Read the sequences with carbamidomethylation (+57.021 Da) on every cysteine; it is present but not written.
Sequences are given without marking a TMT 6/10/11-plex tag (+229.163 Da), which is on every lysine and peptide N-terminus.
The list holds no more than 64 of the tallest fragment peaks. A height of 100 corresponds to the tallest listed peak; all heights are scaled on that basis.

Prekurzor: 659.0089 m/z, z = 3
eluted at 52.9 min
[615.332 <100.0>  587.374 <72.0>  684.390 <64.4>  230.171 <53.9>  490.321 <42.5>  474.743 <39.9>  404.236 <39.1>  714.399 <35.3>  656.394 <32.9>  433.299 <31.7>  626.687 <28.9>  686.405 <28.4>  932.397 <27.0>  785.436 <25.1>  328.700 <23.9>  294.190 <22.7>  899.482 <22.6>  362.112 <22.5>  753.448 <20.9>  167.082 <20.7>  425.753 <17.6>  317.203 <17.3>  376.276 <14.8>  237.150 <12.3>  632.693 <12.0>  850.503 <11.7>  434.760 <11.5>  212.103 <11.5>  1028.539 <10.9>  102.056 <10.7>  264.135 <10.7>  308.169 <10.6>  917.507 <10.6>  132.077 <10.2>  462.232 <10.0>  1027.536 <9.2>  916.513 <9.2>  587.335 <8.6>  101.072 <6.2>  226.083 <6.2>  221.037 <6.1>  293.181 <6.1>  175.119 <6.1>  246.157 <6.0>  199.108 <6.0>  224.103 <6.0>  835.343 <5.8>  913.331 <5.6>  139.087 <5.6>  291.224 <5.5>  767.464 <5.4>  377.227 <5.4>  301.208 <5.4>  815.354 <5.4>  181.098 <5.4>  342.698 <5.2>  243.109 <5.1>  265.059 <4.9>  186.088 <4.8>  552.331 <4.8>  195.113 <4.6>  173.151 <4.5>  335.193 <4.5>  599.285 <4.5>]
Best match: SSPNVANQPPS[+79.9663]PGGK
How sure: near certain, 99%
Modified residues: phosphorylation on S11
Calculated mass: 1973.9978 Da
Error: +3.6 ppm
Explained intensity: 69%
Bond coverage: 11 of 14
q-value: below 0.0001
Source protein: Afadin (Afdn, Q9QZQ1)
Protein positions: 1172-1186
Taxon: Mus musculus
Order not fixed by the main ion series: P3-N4, P9-S11
Assignments:
| m/z | ion |
|---|---|
| 101.072 | Q immonium |
| 186.088 | internal AN |
| 195.113 | internal PP |
| 212.103 | internal PN |
| 230.171 | cleaved tag |
| 237.150 | y3-NH3 2+ |
| 243.109 | internal NQ |
| 265.059 | internal PS[+79.9663] |
| 294.190 | y4 2+ |
| 317.203 | b1 |
| 328.700 | y5-H3PO4 2+ |
| 362.112 | internal PPS[+79.9663] |
| 376.276 | y1 |
| 377.227 | y6-H3PO4 2+ |
| 404.236 | b2 |
| 425.753 | y7-H3PO4 2+ |
| 433.299 | y2 |
| 474.743 | y7 2+ |
| 490.321 | y3 |
| 587.335 | a4 |
| 587.374 | y4 |
| 615.332 | b4 |
| 656.394 | y5-H3PO4 |
| 686.405 | a5 |
| 714.399 | b5 |
| 753.448 | y6-H3PO4 |
| 785.436 | b6 |
| 850.503 | y7-H3PO4 |
| 899.482 | b7 |
| 1027.536 | b8 |
| 1028.539 | b8 13C |

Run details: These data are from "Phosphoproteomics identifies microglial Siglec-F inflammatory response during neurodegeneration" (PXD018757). Source species: Mus musculus. Recorded for this sample: method: TMT labelled, phosphopeptide enrichment, LC-MS/MS. Digestion enzyme: trypsin. Fragmentation used: HCD.